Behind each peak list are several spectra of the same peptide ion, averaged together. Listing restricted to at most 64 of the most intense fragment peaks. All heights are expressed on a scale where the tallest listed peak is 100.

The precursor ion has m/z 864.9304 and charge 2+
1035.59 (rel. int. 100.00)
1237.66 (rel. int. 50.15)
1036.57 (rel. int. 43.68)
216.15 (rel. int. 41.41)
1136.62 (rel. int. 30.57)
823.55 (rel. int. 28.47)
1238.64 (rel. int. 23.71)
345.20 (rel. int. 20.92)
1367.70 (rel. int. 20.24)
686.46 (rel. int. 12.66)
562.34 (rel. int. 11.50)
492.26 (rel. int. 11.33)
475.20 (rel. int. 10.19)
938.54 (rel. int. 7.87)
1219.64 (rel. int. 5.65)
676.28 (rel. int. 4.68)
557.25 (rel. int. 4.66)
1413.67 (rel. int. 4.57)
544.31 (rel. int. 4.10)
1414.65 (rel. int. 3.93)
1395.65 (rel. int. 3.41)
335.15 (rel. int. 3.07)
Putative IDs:
- NTFETTPDHVL[Label:13C(6)]SAYK	very strong, 99%
Mods: a heavy SILAC label on L11
Monoisotopic mass: 1727.8462 Da
Intensity explained: 88%
Cleavages seen: 7 of 14
From protein: Phosphoribosylformylglycinamidine synthase (purL, P15254)
Residues: 243-257
Taxon: Escherichia coli
Labelled peaks:
- 686.46: y6+
- 823.55: y7+
- 938.54: y8+
- 1035.59: y9+
- 1136.62: y10+
- 1237.66: y11+
- 216.15: b2+
- 492.26: b4+
- 1219.64: y11-H2O+
- 345.20: b3-H2O+
- 475.20: b4-NH3+
- 676.28: b6-H2O+
- 335.15: a3+
- 1036.57: y9+ 13C
- 1238.64: y11+ 13C

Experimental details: The sample originates from Escherichia coli. Method used for fragmentation: HCD. MS2 resolution: low (0.5 m/z tolerance).